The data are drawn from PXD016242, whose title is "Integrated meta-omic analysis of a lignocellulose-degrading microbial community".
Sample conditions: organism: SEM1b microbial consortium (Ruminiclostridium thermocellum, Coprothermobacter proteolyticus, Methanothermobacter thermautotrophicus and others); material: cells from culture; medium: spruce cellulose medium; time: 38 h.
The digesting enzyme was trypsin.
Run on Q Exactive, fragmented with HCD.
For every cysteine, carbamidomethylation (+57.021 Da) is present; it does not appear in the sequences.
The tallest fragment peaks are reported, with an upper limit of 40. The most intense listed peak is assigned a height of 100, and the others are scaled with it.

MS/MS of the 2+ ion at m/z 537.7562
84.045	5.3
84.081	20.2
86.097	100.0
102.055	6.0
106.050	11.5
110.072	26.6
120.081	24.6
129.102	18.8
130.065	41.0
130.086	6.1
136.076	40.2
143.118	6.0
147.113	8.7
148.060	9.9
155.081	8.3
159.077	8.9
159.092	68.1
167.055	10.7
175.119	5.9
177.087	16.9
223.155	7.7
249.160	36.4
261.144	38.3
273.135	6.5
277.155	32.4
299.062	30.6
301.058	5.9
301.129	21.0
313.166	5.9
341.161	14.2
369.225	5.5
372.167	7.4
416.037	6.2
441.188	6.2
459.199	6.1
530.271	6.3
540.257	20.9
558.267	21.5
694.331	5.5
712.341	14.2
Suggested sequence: HYASVPGWAS
Probability: 99%
Formula: C50H67N13O14 | Monoisotopic mass: 1073.4930 Da | Share of listed intensity explained: 41% | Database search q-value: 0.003 | Source protein: Extracellular solute-binding protein family 1 (Cthe_1020, A3DE73) | Residues: 402-411 | Measured neutral mass: 1073.498 Da
Annotated peaks:
m/z 159.092: Imm-W
m/z 136.076: Imm-Y
m/z 110.072: Imm-H
m/z 558.267: b5
m/z 301.129: b2
m/z 540.257: b5-H2O
m/z 177.087: y2
m/z 341.161: int PGW
m/z 712.341: b7
m/z 106.050: y1
m/z 159.077: y2-H2O
m/z 372.167: b3
m/z 273.135: a2
m/z 530.271: a5
m/z 441.188: b4-H2O
m/z 459.199: b4
m/z 694.331: b7-H2O